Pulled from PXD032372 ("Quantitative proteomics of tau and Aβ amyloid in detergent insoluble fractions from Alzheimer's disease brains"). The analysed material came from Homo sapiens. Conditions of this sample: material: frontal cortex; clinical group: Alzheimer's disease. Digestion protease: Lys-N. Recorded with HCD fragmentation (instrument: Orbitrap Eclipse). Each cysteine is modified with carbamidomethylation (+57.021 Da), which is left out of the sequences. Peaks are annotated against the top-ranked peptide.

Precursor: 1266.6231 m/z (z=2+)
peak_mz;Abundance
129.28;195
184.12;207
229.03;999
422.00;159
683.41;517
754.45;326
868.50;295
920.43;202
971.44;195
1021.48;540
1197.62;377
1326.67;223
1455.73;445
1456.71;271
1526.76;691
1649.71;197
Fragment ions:
683.41 → b6
754.45 → b7
868.50 → b8
920.43 → b18-NH3 2+
1021.48 → b20-NH3 2+
1197.62 → b11
1326.67 → b12
1455.73 → b13
1526.76 → b14
Peptide call: KLVQDVANNTNEEAGDGTTTATVLA - very likely
Modified residues: none
Bonds covered: 7 of 24
Source protein: 60 kDa heat shock protein, mitochondrial (HSPD1, P10809)
Organism: Homo sapiens
Cleavage: one end was not made by the enzyme